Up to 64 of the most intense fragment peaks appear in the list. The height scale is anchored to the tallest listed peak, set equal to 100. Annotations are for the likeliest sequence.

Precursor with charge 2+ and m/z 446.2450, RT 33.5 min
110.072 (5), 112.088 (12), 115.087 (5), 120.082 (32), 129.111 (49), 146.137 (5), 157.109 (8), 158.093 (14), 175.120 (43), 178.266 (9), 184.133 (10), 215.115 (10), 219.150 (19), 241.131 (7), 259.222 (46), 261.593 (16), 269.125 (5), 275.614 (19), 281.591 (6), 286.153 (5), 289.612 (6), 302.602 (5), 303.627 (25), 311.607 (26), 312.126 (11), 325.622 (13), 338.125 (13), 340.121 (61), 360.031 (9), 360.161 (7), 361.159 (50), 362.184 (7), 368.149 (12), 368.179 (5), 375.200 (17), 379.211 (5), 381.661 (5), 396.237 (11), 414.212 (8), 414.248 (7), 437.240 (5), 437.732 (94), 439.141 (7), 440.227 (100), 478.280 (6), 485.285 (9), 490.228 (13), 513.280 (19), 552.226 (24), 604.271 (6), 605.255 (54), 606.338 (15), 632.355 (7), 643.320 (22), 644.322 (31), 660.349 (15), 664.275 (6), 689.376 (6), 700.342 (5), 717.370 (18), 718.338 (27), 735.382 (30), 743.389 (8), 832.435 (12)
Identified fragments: {"175.120": "y1", "379.211": "y3", "478.280": "y4", "606.338": "y5", "735.382": "y6", "286.153": "b2", "414.212": "b3", "513.280": "b4", "660.349": "b5", "717.370": "b6", "157.109": "y1-H2O", "158.093": "y1-NH3", "215.115": "y2-NH3", "362.184": "y3-NH3", "269.125": "b2-NH3", "643.320": "b5-NH3", "700.342": "b6-NH3", "485.285": "a4", "632.355": "a5", "689.376": "a6", "437.240": "prec-H2O 2+", "437.732": "prec-NH3 2+", "112.088": "imm(R-NH3)", "120.082": "imm(F)"}
Candidate: REQVFGR
Confidence: 99%
Molecular formula: C38H62N14O11; Calculated mass: 890.4722 Da; Share of listed intensity explained: 34%; Bond coverage: 6 of 6; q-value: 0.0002; Species: Rhizobium etli; Observed mass: 890.475 Da; Residues whose order the peaks leave open: none

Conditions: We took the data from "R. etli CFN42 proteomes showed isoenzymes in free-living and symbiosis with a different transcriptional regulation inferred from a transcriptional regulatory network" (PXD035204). organism=Rhizobium etli CFN 42. The sample: strain: CFN42; material: bacteroids from root nodules; setting: symbiosis with Phaseolus vulgaris; time: 18 days post-inoculation. Peptides were produced with trypsin as the protease. The fragmentation method was HCD, and the measurements were made on LTQ.